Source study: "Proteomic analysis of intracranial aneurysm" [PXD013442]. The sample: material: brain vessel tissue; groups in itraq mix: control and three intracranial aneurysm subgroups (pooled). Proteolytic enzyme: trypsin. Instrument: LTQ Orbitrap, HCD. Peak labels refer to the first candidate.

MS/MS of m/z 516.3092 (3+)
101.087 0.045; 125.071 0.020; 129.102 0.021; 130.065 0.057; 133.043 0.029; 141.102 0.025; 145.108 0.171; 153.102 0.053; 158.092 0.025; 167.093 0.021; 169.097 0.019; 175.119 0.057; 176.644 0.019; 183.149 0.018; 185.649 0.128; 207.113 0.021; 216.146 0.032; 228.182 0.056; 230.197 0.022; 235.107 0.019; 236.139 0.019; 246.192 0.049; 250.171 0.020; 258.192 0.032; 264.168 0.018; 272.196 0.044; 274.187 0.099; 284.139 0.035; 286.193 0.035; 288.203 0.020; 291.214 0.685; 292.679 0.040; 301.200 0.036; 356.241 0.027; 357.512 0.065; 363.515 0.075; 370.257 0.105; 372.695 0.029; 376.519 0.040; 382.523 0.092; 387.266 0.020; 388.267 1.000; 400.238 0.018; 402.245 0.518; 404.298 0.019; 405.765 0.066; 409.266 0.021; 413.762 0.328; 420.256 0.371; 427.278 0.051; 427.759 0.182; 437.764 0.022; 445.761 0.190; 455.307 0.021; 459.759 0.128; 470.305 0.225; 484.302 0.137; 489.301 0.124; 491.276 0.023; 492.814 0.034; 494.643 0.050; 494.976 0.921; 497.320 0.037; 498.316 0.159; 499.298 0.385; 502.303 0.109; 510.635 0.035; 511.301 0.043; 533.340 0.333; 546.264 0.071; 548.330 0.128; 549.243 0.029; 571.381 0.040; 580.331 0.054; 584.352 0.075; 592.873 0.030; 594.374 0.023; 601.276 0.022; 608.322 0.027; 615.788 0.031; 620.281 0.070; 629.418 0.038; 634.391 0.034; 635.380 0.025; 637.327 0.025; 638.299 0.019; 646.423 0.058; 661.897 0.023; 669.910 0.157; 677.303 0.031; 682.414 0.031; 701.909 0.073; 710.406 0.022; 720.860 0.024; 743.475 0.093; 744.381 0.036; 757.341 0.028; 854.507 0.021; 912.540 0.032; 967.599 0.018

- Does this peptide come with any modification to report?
  Yes - an iTRAQ 4-plex tag on the N-terminus, oxidation on M2, an iTRAQ 4-plex tag on K3 and an iTRAQ 4-plex tag on K9.

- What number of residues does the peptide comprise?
  It contains 9 residues.

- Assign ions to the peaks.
  291.214 y1
388.267 y2
629.418 y4
912.540 y6
592.873 y7(2+)
216.146 b1
635.380 b3
459.759 b5(2+)
580.331 b7(2+)
274.187 y1-NH3
370.257 y2-H2O
498.316 y3-H2O
499.298 y3-NH3
571.381 b3-CH4SO
854.507 b5-CH4SO
967.599 b6-CH4SO
494.976 prec-CH4SO(3+)
510.635 prec-NH3(3+)
145.108 cleaved tag

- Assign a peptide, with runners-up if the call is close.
  [iTRAQ4plex]-AM[Oxidation]K[iTRAQ4plex]PWIQPK[iTRAQ4plex] (high)

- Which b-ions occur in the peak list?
  b1, b3, b5 and b7.

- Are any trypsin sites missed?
  None present.

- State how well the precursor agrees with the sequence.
  The error is -0.6 ppm relative to the theoretical m/z of 516.3095.